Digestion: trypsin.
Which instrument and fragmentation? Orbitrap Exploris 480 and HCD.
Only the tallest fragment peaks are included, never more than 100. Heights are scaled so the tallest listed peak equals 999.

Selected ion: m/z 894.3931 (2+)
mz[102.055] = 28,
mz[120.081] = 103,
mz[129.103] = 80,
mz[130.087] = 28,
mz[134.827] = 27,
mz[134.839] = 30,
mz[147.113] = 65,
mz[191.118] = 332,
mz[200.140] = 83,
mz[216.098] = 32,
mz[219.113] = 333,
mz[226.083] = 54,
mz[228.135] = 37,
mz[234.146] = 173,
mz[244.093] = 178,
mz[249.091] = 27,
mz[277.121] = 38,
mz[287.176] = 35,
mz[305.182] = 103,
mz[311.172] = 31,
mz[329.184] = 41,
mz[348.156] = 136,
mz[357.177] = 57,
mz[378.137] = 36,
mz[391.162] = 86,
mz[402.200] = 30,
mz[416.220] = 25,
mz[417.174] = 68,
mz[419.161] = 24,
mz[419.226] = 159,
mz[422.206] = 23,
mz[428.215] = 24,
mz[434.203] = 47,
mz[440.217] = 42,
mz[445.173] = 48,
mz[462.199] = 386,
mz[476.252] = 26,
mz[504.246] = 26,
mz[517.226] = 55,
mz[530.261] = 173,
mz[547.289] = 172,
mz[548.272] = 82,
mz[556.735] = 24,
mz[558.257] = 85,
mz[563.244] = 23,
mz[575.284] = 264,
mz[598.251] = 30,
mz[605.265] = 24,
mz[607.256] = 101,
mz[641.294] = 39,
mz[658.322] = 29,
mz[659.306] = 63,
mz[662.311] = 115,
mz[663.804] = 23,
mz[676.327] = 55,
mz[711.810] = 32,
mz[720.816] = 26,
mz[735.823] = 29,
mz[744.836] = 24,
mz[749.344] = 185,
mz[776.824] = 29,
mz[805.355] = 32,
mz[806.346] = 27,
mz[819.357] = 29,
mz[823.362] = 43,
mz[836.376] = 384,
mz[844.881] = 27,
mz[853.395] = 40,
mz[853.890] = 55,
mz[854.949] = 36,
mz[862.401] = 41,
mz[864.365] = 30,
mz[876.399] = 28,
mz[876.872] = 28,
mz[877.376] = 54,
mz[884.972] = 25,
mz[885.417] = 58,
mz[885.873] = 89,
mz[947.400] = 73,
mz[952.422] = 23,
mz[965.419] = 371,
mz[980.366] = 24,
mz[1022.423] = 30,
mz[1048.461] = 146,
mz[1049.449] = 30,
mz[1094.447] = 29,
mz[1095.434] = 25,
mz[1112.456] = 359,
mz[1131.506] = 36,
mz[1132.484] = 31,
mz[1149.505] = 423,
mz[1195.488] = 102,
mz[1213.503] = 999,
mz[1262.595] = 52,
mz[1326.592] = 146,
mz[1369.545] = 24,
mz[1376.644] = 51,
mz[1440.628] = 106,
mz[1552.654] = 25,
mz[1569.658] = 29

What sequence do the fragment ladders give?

Taking the precursor at m/z 894.3931 with its charge of 2+, we get a neutral mass of 1786.772 Da.

In the y series, reading runs from the C-terminus and begins at water plus a proton (19.018):
y1 147.113: +128.095 = K
y2 234.146: +87.033 = S
y3 305.182: +71.036 = A
y4 419.226: +114.044 = N
y5 548.272: +129.046 = E
y6 662.311: +114.039 = N
y7 749.344: +87.033 = S
y8 836.376: +87.032 = S
y9 965.419: +129.043 = E
y10 1112.456: +147.037 = M(+15.99)
y11 1213.503: +101.047 = T
y12 1326.592: +113.089 = L/I
y13 1440.628: +114.036 = N
Spacing between the final y ion and MH+: 347.15 = an unassigned stretch

b-ion series, N-terminus onward, starting at 1.007 (a proton):
b2 219.113: +218.106 = a gap that may be A + F (this step gives no order)
b3 348.156: +129.043 = E
b4 462.199: +114.043 = N
b5 575.284: +113.085 = L/I
b6 676.327: +101.043 = T
b7 823.362: +147.035 = M(+15.99)

Reading, N- to C-terminus: [218.106]ENLTM[Oxidation]ESSNENASK (unresolved stretches are given as masses). I and L are not distinguished.

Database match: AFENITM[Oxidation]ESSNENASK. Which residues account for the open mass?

218.106 = AF (calculated 218.106)
Whole peptide: calculated 1786.768 Da, measured 1786.772.

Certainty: 99%
Fragment assignments: 102.055: immonium E; 120.081: immonium F; 129.103: y1-H2O+; 130.087: y1-NH3+; 147.113: y1+; 191.118: a2+; 200.140: int NI-CO; 216.098: int EN-CO; 219.113: b2+; 226.083: int EN-H2O; 228.135: int NI; 234.146: y2+; 244.093: int EN; 249.091: int TM[Oxidation]; 277.121: int FE; 305.182: y3+; 311.172: int NIT-H2O; 329.184: int NIT; 348.156: b3+; 357.177: int ENI; 378.137: int TM[Oxidation]E; 391.162: int FEN; 402.200: y4-NH3+; 419.226: y4+; 434.203: a4+; 445.173: b4-NH3+; 462.199: b4+; 504.246: int FENI; 530.261: y5-H2O+; 547.289: a5+; 548.272: y5+; 556.735: y10++; 558.257: b5-NH3+; 575.284: b5+; 598.251: y11-H2O++; 607.256: y11++; 658.322: b6-H2O+; 659.306: b6-NH3+; 662.311: y6+; 663.804: y12++; 676.327: b6+; 711.810: y13-H2O++; 720.816: y13++; 749.344: y7+; 776.824: y14-NH3++; 805.355: b7-H2O+; 806.346: b7-NH3+; 819.357: y8-NH3+; 823.362: b7+; 836.376: y8+; 885.873: precursor-NH3++; 947.400: y9-H2O+; 965.419: y9+; 1022.423: b9-NH3+; 1048.461: y10-CH4SO+; 1094.447: y10-H2O+; 1095.434: y10-NH3+; 1112.456: y10+; 1149.505: y11-CH4SO+; 1195.488: y11-H2O+; 1213.503: y11+; 1262.595: y12-CH4SO+; 1326.592: y12+; 1440.628: y13+; 1552.654: y14-NH3+